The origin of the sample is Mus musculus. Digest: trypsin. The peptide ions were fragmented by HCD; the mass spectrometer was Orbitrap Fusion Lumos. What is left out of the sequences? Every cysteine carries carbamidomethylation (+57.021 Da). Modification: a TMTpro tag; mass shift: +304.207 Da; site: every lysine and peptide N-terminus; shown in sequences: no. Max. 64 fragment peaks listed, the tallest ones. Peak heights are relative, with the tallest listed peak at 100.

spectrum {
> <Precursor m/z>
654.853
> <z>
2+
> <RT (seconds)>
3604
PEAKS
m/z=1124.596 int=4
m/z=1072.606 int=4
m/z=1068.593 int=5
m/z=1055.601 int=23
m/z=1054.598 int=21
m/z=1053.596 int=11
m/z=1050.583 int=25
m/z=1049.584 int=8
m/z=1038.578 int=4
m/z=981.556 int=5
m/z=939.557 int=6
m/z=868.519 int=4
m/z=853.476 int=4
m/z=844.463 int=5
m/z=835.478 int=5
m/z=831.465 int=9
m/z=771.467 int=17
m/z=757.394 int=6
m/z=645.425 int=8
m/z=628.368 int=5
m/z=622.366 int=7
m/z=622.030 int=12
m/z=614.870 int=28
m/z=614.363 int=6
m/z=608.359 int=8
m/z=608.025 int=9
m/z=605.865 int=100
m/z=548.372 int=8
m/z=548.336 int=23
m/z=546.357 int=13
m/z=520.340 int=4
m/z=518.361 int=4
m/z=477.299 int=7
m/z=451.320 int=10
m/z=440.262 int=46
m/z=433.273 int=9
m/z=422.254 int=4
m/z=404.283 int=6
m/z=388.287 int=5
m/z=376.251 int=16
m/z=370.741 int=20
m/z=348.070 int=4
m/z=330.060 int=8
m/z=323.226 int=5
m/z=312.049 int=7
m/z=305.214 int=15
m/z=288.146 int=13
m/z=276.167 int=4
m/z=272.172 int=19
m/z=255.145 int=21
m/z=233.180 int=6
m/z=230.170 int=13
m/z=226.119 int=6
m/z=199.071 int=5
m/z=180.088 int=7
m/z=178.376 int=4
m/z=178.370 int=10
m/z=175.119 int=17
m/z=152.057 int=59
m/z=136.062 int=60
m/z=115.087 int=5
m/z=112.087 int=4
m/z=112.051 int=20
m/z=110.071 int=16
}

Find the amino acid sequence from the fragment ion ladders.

Precursor: m/z 654.853; charge: 2+; neutral mass: 1307.691 Da.

y ions: C-terminus first, starting mass water plus a proton (19.018):
y1 175.119: +156.101 = R
y2 272.172: +97.053 = P
y4 440.262: +168.090 = a gap, perhaps A + P
From the final y ion to the full peptide (MH+): 868.44 = a stretch that the mass alone does not identify

Here is the b series, read from the N-terminus and starting from a proton (1.007):
b1 376.251: +375.244 = A with the terminal +304.21
b2 433.273: +57.022 = G
b3 546.357: +113.084 = L/I
b4 645.425: +99.068 = V

b 645.425 plus y 440.262 differs from the neutral mass plus two protons by 224.02 = a stretch that the mass alone does not identify

So far the sequence reads AGLV<gap 224.02><gap 168.090>PR, with masses in place of the unread parts. L is written for L/I.

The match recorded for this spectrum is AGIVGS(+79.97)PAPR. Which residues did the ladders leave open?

GS(+79.97) weighs 224.020, for the gap of 224.02.
PA weighs 168.090, for the gap of 168.090.
Calculated mass 1307.692 Da; observed 1307.691 Da.

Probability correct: 99%
Fragment ions:
imm. R-NH3	112.09
y1	175.12
y2-NH3	255.15
y2	272.17
tag ion	305.21
b1	376.25
y4-H2O	422.25
b2	433.27
y4	440.26
a3	518.36
b3	546.36
prec-H3PO4++	605.87
b4	645.43
b6-H3PO4	771.47
y9-H3PO4	835.48
b7-H3PO4	868.52
b8-H3PO4	939.56